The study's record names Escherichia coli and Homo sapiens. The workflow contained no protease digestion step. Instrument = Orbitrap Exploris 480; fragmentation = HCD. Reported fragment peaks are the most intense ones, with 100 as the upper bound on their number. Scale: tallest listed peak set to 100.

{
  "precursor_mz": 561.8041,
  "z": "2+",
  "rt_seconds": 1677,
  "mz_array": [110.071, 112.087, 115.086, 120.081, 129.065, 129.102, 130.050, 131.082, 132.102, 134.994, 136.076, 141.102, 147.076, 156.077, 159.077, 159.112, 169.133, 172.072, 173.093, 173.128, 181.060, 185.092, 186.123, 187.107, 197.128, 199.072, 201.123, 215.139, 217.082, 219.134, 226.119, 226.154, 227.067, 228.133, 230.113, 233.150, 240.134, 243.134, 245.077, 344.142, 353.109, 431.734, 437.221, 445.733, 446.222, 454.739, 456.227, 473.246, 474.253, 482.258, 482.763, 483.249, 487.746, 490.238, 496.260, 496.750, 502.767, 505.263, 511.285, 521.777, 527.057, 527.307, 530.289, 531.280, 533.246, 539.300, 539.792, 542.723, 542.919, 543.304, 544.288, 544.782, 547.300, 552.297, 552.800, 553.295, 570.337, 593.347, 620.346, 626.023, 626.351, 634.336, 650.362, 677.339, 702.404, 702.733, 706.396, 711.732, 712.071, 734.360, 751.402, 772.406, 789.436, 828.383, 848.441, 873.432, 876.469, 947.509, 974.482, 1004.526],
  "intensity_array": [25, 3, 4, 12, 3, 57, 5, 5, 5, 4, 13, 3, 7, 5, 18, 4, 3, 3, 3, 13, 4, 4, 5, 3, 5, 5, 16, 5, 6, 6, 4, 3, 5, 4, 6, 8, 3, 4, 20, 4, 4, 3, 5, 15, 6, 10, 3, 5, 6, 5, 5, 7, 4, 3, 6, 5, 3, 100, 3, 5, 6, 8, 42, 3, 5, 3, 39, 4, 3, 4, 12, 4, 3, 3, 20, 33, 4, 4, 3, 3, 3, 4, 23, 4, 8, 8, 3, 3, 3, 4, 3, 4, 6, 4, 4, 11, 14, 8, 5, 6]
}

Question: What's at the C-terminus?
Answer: That is leucine or isoleucine (L/I).

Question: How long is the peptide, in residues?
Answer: Peptide length = 11 residues.

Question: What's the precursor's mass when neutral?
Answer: It comes to 1121.594 Da, via (m/z − 1.00728) × 2.

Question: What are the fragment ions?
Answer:
  132.102 y1
  233.150 y2
  593.347 y5
  650.362 y6
  511.285 y10 2+
  159.077 b2
  230.113 b3
  473.246 b5
  677.339 b7
  734.360 b8
  445.733 b9 2+
  496.260 b10 2+
  215.139 y2-H2O
  789.436 y7-NH3
  876.469 y8-NH3
  947.509 y9-NH3
  474.253 y9-NH3 2+
  1004.526 y10-NH3
  502.767 y10-NH3 2+
  873.432 b9-NH3
  437.221 b9-NH3 2+
  974.482 b10-NH3
  487.746 b10-NH3 2+
  131.082 a2
  552.800 precursor-H2O 2+
  553.295 precursor-NH3 2+
  112.087 Imm-R-NH3
  120.081 Imm-F

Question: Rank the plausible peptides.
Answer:
- TGASRGFGRTL: firm, 99%

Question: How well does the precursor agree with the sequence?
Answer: The m/z should be 561.8044 in theory, so the error is -0.5 ppm.

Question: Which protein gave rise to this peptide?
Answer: Sepiapterin reductase (SPR, P35270, Homo sapiens), residues 13 to 23.